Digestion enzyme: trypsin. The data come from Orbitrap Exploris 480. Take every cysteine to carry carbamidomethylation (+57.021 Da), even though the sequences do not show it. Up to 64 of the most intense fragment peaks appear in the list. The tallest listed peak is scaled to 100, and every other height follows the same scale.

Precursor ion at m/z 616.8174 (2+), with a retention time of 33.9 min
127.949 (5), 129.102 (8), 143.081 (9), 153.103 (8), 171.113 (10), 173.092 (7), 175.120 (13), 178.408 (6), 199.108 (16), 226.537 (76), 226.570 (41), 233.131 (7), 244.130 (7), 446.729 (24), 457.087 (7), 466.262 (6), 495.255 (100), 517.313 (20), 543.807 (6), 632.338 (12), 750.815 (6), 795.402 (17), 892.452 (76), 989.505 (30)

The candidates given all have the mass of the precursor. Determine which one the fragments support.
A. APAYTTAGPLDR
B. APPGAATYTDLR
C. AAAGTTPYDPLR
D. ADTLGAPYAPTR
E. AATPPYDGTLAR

Answer: E (AATPPYDGTLAR). Matches among the b and y ions: 1 for A, 1 for B, 2 for C, 1 for D and 10 for E.

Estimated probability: 99%
Assigned peaks: b2 143.081, internal TP-CO 171.113, internal AT 173.092, y1 175.120, internal TP 199.108, b3 244.130, y8 2+ 446.729, y9 2+ 495.255, y5 517.313, y6 632.338, y7 795.402, y8 892.452, y9 989.505